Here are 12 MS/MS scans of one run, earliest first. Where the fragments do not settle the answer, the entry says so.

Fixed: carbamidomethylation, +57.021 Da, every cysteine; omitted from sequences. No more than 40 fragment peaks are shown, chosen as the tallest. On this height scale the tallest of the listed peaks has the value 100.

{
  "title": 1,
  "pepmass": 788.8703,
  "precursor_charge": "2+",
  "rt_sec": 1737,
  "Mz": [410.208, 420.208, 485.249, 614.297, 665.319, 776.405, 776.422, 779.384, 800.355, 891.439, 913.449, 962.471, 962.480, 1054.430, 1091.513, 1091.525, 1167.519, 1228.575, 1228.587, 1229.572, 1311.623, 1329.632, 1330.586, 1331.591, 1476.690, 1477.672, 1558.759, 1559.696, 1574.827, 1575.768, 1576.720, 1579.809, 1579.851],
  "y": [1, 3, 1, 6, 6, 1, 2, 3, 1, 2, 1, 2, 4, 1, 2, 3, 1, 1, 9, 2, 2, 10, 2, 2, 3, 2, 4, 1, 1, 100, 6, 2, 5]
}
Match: VFYLNTCDTCRK (90%)
Mods: only the fixed ones | Neutral mass: 1575.726 Da
Peak assignments: 410.208 = b(3), 1054.430 = y(8), 1167.519 = y(9), 1330.586 = y(10), 1331.591 = y(10) isotope, 1477.672 = y(11), 1576.720 = precursor

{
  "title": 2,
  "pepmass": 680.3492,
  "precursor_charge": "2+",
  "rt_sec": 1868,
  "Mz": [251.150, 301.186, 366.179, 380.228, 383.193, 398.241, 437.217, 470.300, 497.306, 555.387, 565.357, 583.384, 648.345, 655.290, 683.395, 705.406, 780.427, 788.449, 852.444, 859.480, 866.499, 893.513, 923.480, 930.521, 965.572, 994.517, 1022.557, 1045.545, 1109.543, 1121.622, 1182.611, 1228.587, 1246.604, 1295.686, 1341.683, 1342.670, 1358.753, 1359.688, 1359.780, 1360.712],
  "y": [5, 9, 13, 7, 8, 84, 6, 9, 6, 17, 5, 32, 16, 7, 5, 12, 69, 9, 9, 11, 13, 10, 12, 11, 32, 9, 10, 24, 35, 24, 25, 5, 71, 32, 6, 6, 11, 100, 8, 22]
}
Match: IHDAAM[Oxidation]LFAQAR (99%)
Mods: oxidation on M6 | Neutral mass: 1358.684 Da
Peak assignments: 251.150 = b(2), 366.179 = b(3), 437.217 = b(4), 648.345 = precursor-64(2+), 655.290 = b(6), 705.406 = y(6), 788.449 = y(7)-64, 852.444 = y(7), 859.480 = y(8)-64, 923.480 = y(8), 930.521 = y(9)-64, 994.517 = y(9), 1045.545 = y(10)-64, 1109.543 = y(10), 1182.611 = y(11)-64, 1228.587 = y(11)-18, 1246.604 = y(11), 1359.688 = precursor

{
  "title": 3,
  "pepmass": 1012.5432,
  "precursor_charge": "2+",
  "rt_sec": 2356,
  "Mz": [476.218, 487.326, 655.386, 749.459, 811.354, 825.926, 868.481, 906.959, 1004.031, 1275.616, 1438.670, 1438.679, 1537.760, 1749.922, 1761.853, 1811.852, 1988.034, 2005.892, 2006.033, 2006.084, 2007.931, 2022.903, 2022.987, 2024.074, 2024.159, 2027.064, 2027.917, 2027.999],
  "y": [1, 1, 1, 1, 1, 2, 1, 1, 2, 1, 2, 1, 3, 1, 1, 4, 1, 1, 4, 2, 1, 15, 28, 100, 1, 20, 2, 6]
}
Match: KIAENVNVEYDYVLVKQ (90%)
Mods: none | Neutral mass: 2023.072 Da
Peak assignments: 487.326 = y(4), 655.386 = b(6), 749.459 = y(6), 825.926 = b(14)(2+), 868.481 = b(8), 1004.031 = precursor-17(2+), 1275.616 = b(11), 1438.679 = b(12), 1537.760 = b(13), 1749.922 = b(15), 2024.074 = precursor

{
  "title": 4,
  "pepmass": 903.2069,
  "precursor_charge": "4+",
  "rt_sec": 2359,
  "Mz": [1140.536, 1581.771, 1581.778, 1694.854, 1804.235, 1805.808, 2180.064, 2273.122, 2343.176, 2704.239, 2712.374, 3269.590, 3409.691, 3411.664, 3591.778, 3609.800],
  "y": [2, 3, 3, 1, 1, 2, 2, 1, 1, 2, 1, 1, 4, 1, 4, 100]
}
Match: SIAANMKENETKINEELIGAQGKPQEIDGYYR (60%)
Neutral mass: 3608.798 Da
Peak assignments: 1140.536 = y(9), 1581.771 = y(14), 1694.854 = y(15), 2180.064 = y(19), 3409.691 = y(30), 3609.800 = precursor

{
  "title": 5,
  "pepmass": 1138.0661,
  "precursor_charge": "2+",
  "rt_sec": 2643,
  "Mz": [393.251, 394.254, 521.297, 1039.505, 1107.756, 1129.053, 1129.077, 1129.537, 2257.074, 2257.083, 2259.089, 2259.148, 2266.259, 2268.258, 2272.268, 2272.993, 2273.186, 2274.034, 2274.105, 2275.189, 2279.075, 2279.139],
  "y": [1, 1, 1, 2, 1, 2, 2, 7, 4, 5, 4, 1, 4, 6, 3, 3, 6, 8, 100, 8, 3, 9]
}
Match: VHINSNTDIQNAQNAFDVFK (60%)
Neutral mass: 2274.118 Da
Peak assignments: 393.251 = y(3), 1039.505 = y(9), 1129.053 = precursor-18(2+), 1129.537 = precursor-17(2+)

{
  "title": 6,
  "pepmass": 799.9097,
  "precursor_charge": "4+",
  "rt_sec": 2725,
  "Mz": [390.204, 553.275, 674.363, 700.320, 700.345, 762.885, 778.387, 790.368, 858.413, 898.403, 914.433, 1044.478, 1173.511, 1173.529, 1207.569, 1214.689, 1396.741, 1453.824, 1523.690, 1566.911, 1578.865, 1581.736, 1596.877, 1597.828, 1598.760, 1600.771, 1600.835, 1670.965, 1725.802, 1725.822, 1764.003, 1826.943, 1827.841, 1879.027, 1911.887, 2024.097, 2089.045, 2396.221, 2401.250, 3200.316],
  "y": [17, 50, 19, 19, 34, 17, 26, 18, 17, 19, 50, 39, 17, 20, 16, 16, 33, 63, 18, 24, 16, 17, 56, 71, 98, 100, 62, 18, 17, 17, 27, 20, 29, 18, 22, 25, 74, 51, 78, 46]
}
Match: NVVIEKPIHIFYISQNQEENTFYNTR (90%)
Mods: none | Organism: Chryseobacterium nematophagum | Neutral mass: 3195.610 Da
Peak assignments: 390.204 = y(3), 553.275 = y(4), 700.345 = y(5), 898.403 = y(7)-17, 1044.478 = y(8), 1173.511 = y(9), 1453.824 = b(12), 1566.911 = b(13), 1725.802 = y(14)-18, 1764.003 = b(15)-18, 1879.027 = b(16)-17, 2024.097 = b(17), 2396.221 = b(20)

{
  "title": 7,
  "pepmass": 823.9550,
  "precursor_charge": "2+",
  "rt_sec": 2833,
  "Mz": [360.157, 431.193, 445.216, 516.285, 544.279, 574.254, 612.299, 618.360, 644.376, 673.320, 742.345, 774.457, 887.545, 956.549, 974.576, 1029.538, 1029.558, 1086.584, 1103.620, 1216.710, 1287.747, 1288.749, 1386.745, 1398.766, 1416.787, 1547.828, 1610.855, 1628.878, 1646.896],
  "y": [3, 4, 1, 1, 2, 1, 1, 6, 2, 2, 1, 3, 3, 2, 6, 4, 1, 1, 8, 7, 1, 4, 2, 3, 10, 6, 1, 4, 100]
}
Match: VMEALESIRPFLNK (99%)
Mods: none | Organism: Chryseobacterium nematophagum | Neutral mass: 1645.895 Da
Peak assignments: 360.157 = b(3), 431.193 = b(4), 516.285 = a(5), 544.279 = b(5), 618.360 = y(5), 644.376 = y(11)(2+), 673.320 = b(6), 742.345 = b(7)-18, 774.457 = y(6), 887.545 = y(7), 956.549 = y(8)-18, 974.576 = y(8), 1029.538 = b(9), 1086.584 = y(9)-17, 1103.620 = y(9), 1216.710 = y(10), 1287.747 = y(11), 1386.745 = b(12), 1398.766 = y(12)-18, 1416.787 = y(12), 1547.828 = y(13), 1646.896 = precursor

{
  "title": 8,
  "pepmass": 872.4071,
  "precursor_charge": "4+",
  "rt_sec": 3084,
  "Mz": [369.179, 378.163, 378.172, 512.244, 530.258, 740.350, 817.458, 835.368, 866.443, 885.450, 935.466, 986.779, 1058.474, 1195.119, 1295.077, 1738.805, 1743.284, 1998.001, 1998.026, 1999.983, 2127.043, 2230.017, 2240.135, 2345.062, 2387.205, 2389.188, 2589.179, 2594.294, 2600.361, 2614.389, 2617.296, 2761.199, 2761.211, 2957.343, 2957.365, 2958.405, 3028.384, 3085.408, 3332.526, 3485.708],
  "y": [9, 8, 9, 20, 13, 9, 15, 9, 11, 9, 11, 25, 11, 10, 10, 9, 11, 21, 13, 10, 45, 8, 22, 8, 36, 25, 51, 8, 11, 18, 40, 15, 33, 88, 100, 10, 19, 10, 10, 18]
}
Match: GVTGSGAPVGDPFDIDYVAHEMGHQFGANHTFR (60%)
Neutral mass: 3485.599 Da
Peak assignments: 369.179 = internal PVGD, 512.244 = b(7)-18, 530.258 = b(7), 2230.017 = y(19), 2345.062 = y(20), 2589.179 = y(22), 2761.211 = y(24), 2957.343 = y(26), 3028.384 = y(27), 3085.408 = y(28)
Another precursor seems to contribute: TEFLEQTM[Oxidation]AEDFKLTPFNQLAK (3+), giving 378.163 = b(3), 817.458 = y(7), 1998.001 = y(17), 2127.043 = y(18), 2240.135 = y(19), 2387.205 = y(20)

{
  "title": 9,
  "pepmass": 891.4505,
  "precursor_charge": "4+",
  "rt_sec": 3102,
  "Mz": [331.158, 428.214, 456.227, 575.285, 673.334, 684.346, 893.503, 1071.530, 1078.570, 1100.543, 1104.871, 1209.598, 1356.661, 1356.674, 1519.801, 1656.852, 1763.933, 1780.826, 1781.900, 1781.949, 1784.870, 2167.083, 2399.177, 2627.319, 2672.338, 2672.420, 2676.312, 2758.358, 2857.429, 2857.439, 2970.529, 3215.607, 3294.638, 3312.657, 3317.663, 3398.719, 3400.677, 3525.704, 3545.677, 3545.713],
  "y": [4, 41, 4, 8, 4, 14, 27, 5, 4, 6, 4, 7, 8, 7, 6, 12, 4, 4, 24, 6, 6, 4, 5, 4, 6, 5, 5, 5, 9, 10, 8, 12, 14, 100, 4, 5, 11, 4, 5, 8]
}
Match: YSPNMIVMNLKDVDVNGHAENWDGYLQAIKK (60%)
Neutral mass: 3561.773 Da
Peak assignments: 428.214 = internal VDVN, 456.227 = internal PNMI, 1656.852 = y(29)(2+), 2627.319 = y(23), 2758.358 = y(24), 2857.429 = y(25), 2970.529 = y(26), 3215.607 = y(28), 3294.638 = y(29)-18, 3312.657 = y(29)

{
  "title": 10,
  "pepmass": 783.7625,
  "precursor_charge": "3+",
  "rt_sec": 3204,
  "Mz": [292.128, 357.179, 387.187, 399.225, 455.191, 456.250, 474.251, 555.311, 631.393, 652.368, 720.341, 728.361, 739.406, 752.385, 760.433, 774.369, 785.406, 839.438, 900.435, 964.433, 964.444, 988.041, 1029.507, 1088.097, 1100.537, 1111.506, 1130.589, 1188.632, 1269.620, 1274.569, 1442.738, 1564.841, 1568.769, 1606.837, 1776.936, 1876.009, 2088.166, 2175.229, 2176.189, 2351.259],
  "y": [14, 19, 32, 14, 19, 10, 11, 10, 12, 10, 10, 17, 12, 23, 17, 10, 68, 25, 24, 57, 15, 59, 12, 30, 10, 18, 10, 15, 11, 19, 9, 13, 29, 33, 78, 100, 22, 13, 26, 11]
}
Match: SSSIVVVAEGEKLANIYELAEK (90%)
Mods: none | Organism: Chryseobacterium nematophagum | Neutral mass: 2348.266 Da
Peak assignments: 357.179 = b(4)-18, 399.225 = internal VVAE, 456.250 = b(5)-18, 474.251 = b(5), 555.311 = b(6)-18, 739.406 = y(13)(2+), 752.385 = y(6), 839.438 = y(15)(2+), 988.041 = y(18)(2+), 1088.097 = y(20)(2+), 1606.837 = y(14), 1776.936 = y(16), 1876.009 = y(17), 2088.166 = y(19)

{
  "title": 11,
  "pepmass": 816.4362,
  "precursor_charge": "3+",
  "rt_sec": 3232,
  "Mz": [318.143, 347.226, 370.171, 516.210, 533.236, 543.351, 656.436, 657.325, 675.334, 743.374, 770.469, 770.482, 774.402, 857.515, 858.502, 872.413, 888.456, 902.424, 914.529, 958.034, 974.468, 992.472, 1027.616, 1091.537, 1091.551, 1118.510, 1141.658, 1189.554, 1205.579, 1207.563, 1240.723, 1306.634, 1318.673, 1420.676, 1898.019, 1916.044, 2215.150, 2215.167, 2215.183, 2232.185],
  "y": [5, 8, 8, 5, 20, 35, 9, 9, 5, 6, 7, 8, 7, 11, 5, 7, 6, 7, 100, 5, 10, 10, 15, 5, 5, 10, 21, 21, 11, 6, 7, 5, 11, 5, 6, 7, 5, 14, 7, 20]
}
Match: TNPGYPIEYTAVNIGSNLPVTVK (99%)
Mods: none | Neutral mass: 2446.287 Da
Peak assignments: 318.143 = internal PGY, 347.226 = y(3), 370.171 = b(4), 516.210 = b(5)-17, 533.236 = b(5), 543.351 = y(5), 656.436 = y(6), 657.325 = internal PGYPIE, 675.334 = internal PIEYTA, 743.374 = b(7), 770.482 = y(7), 857.515 = y(8), 872.413 = b(8), 914.529 = y(9), 958.034 = y(18)(2+), 1027.616 = y(10), 1118.510 = b(10)-18, 1141.658 = y(11), 1189.554 = b(11)-18, 1207.563 = b(11), 1240.723 = y(12), 1306.634 = b(12), 1420.676 = b(13), 1898.019 = y(18)-17, 2215.167 = y(21)-17, 2232.185 = y(21)

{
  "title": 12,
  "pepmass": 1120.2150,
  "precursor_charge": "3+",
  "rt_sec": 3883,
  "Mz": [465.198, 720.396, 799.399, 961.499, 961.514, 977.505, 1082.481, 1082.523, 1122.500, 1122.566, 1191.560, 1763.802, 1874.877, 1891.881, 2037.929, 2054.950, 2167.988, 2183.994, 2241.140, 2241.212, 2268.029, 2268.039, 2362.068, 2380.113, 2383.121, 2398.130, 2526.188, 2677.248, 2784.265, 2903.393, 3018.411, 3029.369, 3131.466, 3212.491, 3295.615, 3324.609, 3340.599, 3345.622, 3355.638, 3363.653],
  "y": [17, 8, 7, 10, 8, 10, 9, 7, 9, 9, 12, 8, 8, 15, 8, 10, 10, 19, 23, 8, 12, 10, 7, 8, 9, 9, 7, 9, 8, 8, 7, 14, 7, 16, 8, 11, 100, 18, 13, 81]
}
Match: QVLDNLTM[Oxidation]EKSDLEMQYETLQEELMALK (60%); QVLDNLTMEKSDLEM[Oxidation]QYETLQEELMALK (30%)
The peaks do not settle the modification site.
Organism: Homo sapiens | Neutral mass: 3357.623 Da
Peak assignments (top candidate): 961.499 = y(8), 1763.802 = b(15), 1874.877 = b(16)-17, 1891.881 = b(16), 2037.929 = b(17)-17, 2054.950 = b(17), 2183.994 = b(18), 2268.029 = b(19)-17, 2380.113 = b(20)-18, 2398.130 = b(20), 2526.188 = b(21), 2784.265 = b(23), 2903.393 = y(24), 3018.411 = y(25), 3131.466 = y(26), 3212.491 = b(27)

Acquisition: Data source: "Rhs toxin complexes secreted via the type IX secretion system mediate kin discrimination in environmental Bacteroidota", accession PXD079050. In terms of species, the sample is from Chryseobacterium nematophagum. Recorded for this sample: material: culture supernatant (secreted proteins); time: overnight culture; extract: TCA precipitation. Protease for the digest: trypsin. Instrument used: timsTOF HT.